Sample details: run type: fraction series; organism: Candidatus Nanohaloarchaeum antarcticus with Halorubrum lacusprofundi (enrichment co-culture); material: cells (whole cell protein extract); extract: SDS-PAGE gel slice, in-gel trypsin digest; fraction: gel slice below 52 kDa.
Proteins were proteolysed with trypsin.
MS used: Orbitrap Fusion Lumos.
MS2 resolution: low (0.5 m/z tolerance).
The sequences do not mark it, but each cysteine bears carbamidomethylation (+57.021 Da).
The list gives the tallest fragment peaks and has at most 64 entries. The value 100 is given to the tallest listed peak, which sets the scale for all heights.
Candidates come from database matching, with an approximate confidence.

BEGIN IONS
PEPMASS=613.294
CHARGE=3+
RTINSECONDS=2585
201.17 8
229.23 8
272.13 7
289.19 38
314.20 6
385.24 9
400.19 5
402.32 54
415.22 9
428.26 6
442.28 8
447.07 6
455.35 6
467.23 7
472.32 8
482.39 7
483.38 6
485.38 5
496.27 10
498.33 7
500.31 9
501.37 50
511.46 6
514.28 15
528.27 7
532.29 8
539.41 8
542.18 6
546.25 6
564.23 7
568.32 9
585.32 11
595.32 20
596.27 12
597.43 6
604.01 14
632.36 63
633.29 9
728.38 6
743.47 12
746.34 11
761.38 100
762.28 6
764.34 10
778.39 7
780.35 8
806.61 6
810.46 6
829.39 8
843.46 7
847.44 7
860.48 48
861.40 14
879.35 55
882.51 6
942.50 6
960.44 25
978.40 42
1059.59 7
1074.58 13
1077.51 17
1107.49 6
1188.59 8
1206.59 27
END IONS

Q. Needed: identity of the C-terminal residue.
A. Arginine, written R.

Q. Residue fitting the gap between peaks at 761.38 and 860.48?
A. The distance between the peaks is 99.10, which fits the residue mass of valine (V), 99.07.

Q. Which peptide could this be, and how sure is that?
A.
1) VTDSETMDVVEMVLGGR | high, 99%

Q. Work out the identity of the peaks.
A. b2 at 201.17, y3-NH3 at 272.13, y3 at 289.19, b4-H2O or y4-NH3 at 385.24, y4 at 402.32, y5 at 501.37, b5-H2O at 514.28, b5 at 532.29, b10^2 at 539.41, b11^2 at 604.01, y6 at 632.36, y7-H2O at 743.47, b7-H2O at 746.34, y7 at 761.38, y7+i at 762.28, b7 at 764.34, y15-H2O^2 at 810.46, y8-NH3 at 843.46, y8 at 860.48, y8+i at 861.40, b8 at 879.35, y9-NH3 at 942.50, b9-H2O at 960.44, b9 at 978.40, b10-H2O at 1059.59, y10 at 1074.58, b10 at 1077.51, y11-NH3 or b11-H2O at 1188.59, b11 at 1206.59

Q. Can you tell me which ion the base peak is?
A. Ion y7 is the peak at m/z 761.38: the last 7 residues (EMVLGGR), charge 1+.

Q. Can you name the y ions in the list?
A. y3, y4, y5, y6, y7, y8 and y10.

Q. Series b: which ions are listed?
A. b2, b5, b7, b8, b9, b10 and b11.